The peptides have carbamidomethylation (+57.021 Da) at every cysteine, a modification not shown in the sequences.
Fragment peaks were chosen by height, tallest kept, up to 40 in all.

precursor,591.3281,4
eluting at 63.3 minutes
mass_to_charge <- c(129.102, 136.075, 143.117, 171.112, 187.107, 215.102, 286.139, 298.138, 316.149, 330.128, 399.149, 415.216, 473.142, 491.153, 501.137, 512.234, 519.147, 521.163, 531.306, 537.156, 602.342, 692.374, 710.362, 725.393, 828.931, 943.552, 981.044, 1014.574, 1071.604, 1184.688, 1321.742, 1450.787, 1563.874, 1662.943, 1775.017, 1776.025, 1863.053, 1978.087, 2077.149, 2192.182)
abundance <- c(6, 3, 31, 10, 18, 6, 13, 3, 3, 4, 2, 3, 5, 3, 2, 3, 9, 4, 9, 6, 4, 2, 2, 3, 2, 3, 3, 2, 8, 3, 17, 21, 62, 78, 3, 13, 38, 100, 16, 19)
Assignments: 531.306 is y4, 602.342 is y5 +A, 943.552 is y8 +VNK, 1071.604 is y9 +Q, 1184.688 is y10 +I, 1321.742 is y11 +H, 1450.787 is y12 +E, 1563.874 is y13 +I, 1662.943 is y14 +V, 1776.025 is y15 +L, 1863.053 is y16 +S, 1978.087 is y17 +D, 2077.149 is y18 +V, 2192.182 is y19 +D, 171.112 is b2 +GL, 286.139 is b3 +D, 143.117 is a2, 187.107 is internal DV-CO, 215.102 is internal DV, 298.138 is internal DSL-H2O, 316.149 is internal DSL, 330.128 is internal DVD, 415.216 is internal VDSL
Peptide matches:
- GLDVDSLVIEHIQVNKAPKMR | 99%
Calculated mass: 2361.2838 Da
Error: -0.2 ppm
Share of listed intensity explained: 89%
Bonds covered: 14 of 20
From protein: Large ribosomal subunit protein uL22 (RPL17, P18621)
Residues whose order the peaks leave open: G1-L2, V14-K16, P18-R21

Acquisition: Experimental condition: organism: Homo sapiens infected with Mycobacterium bovis BCG; strain: THP-1; material: macrophage-like cells (PMA-differentiated); treatment: infection with BCG-GFP; extract: HLA class I-bound peptides (W6/32 immunoprecipitation); fraction: pooled odd HPLC fractions. Which protease was used? None; the peptides were measured undigested. Instrument used: Orbitrap Fusion Lumos.